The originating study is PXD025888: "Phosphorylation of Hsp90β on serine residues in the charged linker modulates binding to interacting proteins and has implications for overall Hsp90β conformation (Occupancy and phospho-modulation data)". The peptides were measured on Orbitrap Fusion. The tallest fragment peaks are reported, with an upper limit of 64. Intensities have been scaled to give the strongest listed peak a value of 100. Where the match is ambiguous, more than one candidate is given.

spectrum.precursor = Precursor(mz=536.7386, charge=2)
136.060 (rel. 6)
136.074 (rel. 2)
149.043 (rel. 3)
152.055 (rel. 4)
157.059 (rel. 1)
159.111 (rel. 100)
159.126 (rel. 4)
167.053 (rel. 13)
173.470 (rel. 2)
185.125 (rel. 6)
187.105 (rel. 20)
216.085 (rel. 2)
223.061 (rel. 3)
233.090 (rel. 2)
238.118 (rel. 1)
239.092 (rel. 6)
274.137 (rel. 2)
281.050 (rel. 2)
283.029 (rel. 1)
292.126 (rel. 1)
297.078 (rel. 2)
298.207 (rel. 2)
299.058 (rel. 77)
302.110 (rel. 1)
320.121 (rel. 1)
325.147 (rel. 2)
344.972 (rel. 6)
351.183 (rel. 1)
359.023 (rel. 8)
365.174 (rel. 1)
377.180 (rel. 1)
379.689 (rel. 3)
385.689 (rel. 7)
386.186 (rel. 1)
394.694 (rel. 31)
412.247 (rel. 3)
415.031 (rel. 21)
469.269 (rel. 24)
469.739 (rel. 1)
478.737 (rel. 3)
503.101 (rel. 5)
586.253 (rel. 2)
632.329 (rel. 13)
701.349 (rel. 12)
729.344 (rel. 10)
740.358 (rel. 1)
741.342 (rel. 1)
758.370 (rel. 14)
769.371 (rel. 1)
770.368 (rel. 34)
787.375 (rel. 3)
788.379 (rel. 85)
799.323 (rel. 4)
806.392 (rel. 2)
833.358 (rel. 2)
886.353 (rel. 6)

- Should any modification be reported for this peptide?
  Yes; phosphorylation on S4 and a heavy SILAC label on R9.

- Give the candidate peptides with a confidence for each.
  SVSS(+79.97)YGNIR(+10.01) [0.99]

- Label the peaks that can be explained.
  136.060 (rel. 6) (none)
136.074 (rel. 2) (immonium Y)
149.043 (rel. 3) (none)
152.055 (rel. 4) (none)
157.059 (rel. 1) (none)
159.111 (rel. 100) (a2)
159.126 (rel. 4) (none)
167.053 (rel. 13) (none)
173.470 (rel. 2) (none)
185.125 (rel. 6) (y1)
187.105 (rel. 20) (b2)
216.085 (rel. 2) (none)
223.061 (rel. 3) (none)
233.090 (rel. 2) (none)
238.118 (rel. 1) (none)
239.092 (rel. 6) (none)
274.137 (rel. 2) (b3)
281.050 (rel. 2) (none)
283.029 (rel. 1) (none)
292.126 (rel. 1) (none)
297.078 (rel. 2) (none)
298.207 (rel. 2) (y2)
299.058 (rel. 77) (none)
302.110 (rel. 1) (none)
320.121 (rel. 1) (none)
325.147 (rel. 2) (none)
344.972 (rel. 6) (none)
351.183 (rel. 1) (y6-98(2+))
359.023 (rel. 8) (none)
365.174 (rel. 1) (none)
377.180 (rel. 1) (none)
379.689 (rel. 3) (none)
385.689 (rel. 7) (none)
386.186 (rel. 1) (none)
394.694 (rel. 31) (y7-98(2+))
412.247 (rel. 3) (y3)
415.031 (rel. 21) (none)
469.269 (rel. 24) (y4)
469.739 (rel. 1) (none)
478.737 (rel. 3) (none)
503.101 (rel. 5) (none)
586.253 (rel. 2) (none)
632.329 (rel. 13) (y5)
701.349 (rel. 12) (y6-98)
729.344 (rel. 10) (none)
740.358 (rel. 1) (none)
741.342 (rel. 1) (none)
758.370 (rel. 14) (none)
769.371 (rel. 1) (none)
770.368 (rel. 34) (none)
787.375 (rel. 3) (none)
788.379 (rel. 85) (y7-98)
799.323 (rel. 4) (y6)
806.392 (rel. 2) (none)
833.358 (rel. 2) (none)
886.353 (rel. 6) (y7)

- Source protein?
  Regulatory-associated protein of mTOR (RPTOR, Q8N122), residues 719 to 727.